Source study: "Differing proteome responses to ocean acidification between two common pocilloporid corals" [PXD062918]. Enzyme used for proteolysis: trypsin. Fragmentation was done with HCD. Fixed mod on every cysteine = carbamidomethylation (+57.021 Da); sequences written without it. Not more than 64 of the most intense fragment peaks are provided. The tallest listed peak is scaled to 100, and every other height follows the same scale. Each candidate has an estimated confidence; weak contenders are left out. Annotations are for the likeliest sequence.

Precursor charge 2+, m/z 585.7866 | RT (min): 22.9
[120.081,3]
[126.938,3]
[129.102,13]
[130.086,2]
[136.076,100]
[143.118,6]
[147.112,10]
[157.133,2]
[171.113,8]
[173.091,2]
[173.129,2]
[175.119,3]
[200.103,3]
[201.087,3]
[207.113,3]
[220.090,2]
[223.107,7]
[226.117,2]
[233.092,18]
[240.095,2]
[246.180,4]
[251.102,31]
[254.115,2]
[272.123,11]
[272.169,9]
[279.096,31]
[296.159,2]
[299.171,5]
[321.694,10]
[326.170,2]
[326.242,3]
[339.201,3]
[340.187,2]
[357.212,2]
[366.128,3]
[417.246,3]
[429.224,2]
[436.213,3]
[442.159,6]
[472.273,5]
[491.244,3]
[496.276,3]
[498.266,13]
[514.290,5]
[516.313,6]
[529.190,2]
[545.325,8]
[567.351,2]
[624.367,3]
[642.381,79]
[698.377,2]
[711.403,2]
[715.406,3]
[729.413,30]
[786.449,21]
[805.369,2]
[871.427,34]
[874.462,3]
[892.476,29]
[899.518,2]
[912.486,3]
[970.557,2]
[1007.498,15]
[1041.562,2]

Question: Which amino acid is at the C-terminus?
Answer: The residue is lysine (K).

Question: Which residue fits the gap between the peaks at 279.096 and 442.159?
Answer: Observed 163.063, residue mass 163.063, matched to tyrosine (Y).

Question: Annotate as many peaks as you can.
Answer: 129.102 [y1-H2O]; 130.086 [y1-NH3]; 136.076 [imm Y]; 147.112 [y1]; 246.180 [y2]; 251.102 [a2]; 279.096 [b2]; 296.159 [PPT internal]; 321.694 [y6++]; 366.128 [DYS internal]; 442.159 [b3]; 496.276 [PPTTV internal]; 529.190 [b4]; 545.325 [y5]; 624.367 [y6-H2O]; 642.381 [y6]; 711.403 [y7-H2O]; 729.413 [y7]; 874.462 [y8-H2O]; 892.476 [y8]; 1007.498 [y9]

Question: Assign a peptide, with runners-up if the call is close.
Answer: {"YDYSPPTTVK": "99%"}

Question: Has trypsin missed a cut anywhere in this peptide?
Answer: Count: 0.

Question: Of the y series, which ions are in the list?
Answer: y1, y2, y5, y6, y7, y8 and y9.